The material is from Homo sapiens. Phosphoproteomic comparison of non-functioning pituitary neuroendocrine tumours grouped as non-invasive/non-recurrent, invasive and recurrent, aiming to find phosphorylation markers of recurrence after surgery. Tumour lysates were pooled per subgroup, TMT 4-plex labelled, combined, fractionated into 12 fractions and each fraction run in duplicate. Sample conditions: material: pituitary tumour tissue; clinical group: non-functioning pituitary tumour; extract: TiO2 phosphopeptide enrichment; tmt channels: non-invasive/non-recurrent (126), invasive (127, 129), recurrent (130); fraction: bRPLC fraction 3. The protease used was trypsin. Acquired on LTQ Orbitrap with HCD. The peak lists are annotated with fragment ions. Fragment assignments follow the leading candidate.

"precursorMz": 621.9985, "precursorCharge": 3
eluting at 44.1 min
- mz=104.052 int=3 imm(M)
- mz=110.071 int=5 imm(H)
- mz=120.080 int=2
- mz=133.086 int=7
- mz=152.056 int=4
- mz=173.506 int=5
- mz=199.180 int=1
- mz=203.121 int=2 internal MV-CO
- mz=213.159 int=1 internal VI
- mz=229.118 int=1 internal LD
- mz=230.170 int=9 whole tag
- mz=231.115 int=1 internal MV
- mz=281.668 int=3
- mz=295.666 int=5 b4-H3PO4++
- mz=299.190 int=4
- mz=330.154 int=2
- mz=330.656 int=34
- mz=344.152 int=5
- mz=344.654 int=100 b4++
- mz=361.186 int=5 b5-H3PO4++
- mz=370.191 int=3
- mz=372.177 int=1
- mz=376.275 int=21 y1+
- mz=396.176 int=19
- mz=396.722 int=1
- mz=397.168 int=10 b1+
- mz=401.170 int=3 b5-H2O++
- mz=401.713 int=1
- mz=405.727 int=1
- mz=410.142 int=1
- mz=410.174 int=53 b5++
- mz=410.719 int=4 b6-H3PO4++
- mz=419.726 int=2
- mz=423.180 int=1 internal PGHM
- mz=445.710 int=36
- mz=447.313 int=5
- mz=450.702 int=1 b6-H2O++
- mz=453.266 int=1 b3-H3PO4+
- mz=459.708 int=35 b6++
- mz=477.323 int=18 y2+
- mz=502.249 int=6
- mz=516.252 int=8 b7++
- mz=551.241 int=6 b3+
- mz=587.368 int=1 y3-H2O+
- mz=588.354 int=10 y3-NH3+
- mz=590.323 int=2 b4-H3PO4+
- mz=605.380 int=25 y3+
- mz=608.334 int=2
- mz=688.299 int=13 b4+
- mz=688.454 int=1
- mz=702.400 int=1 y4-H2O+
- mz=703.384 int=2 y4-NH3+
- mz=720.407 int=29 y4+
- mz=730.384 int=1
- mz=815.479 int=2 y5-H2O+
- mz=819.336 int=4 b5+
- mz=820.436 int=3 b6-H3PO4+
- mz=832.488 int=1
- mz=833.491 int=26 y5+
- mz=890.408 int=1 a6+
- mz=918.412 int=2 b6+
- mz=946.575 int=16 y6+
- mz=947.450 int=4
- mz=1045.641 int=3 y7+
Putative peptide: [+229.1629]-S[+79.9663]PGHMVILDQTK[+229.1629] [99%]
Calculated mass: 1862.9731 Da
Error: +0.3 ppm
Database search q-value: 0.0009
Protein's organism: Homo sapiens
Precursor neutral mass: 1862.974 Da
Order not shown by the fragments: P2-G3